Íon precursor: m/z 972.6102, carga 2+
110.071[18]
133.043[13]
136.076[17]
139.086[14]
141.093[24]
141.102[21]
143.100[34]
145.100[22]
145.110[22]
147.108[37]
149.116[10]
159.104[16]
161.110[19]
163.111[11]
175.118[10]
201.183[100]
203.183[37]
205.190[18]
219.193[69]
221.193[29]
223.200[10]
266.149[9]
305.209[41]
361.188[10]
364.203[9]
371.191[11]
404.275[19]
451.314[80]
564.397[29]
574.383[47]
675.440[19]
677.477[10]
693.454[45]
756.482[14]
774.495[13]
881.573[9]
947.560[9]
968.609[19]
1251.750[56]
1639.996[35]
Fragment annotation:
y1 451.31
y2 564.40
y3 677.48
y5 881.57
y9 1251.75
b3 693.45
b3-H2O 675.44
internal-PSVS 371.19
cleaved tag 305.21
Sequence: FLK[iTRAQ8plex]PSVSGFLLK[iTRAQ8plex]
Reliability: 99%
Modified residues: an iTRAQ 8-plex tag on K3 and an iTRAQ 8-plex tag on K12 | Molecular formula: C80[13C]14H154N20[15N]2O21 | Monoisotopic mass: 1943.2069 Da | Precursor error: -0.6 ppm | Backbone bonds with an ion: 5 of 11

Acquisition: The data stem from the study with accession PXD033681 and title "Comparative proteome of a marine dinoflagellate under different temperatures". The sample material stems from Prorocentrum donghaiense. Recorded for this sample: material: cells; medium: K medium in filtered seawater (30 psu); itraq mix: 19, 22, 25 and 28 °C, two biological replicates each. Peptides were produced with trypsin as the protease. The spectra come from Q Exactive, and fragmentation was by HCD.